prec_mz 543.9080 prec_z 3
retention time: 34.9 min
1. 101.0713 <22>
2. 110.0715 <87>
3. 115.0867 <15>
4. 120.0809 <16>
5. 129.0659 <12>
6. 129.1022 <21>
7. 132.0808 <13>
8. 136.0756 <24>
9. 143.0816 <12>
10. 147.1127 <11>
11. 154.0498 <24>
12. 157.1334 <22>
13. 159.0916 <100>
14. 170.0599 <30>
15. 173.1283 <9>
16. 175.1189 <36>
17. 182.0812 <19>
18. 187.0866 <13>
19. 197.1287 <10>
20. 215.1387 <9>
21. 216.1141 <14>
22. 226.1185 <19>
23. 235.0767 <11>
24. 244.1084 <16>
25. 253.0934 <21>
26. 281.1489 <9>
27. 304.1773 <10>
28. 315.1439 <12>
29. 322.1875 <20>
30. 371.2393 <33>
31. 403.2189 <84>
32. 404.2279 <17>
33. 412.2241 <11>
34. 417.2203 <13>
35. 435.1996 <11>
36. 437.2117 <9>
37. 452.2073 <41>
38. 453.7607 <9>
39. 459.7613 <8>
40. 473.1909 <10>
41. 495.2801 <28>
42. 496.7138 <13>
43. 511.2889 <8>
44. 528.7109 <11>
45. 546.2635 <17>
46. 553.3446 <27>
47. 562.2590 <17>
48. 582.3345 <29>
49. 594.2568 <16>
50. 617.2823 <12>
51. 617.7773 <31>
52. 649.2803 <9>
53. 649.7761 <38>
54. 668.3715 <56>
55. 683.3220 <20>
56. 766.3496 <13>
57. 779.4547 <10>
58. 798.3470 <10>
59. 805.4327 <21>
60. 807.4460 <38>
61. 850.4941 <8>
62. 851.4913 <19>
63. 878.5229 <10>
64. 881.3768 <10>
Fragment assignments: {"175.12": "y(1) +R", "417.22": "y(3) +NQ", "546.26": "y(4) +E", "683.32": "y(5) +H", "798.35": "y(6) +D", "473.19": "y(7)^2+ +M[+15.9949]", "594.26": "y(9)^2+ +LE", "129.07": "b(2) +AG", "315.14": "b(3) +W", "528.71": "y(8)-18^2+", "562.26": "y(9)-64^2+", "649.28": "y(10)-18^2+", "649.78": "y(10)-17^2+", "101.07": "a(2)", "110.07": "immonium H", "159.09": "immonium W"}
Call: AGWQLEM[+15.9949]DHENQR 99%
Formula: C67H100N22O24S; Monoisotopic mass: 1628.7002 Da; Error: +1.2 ppm; Matched intensity: 32%; Backbone bonds with an ion: 9 of 12; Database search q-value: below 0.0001; Neutral mass: 1628.702 Da; Stretches of unproven order: A1-G2, L5-E6, N11-Q12

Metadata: Sample organism: Drosophila melanogaster. The proteins had been digested by trypsin. Spectra were acquired by HCD fragmentation; the instrument was Q Exactive.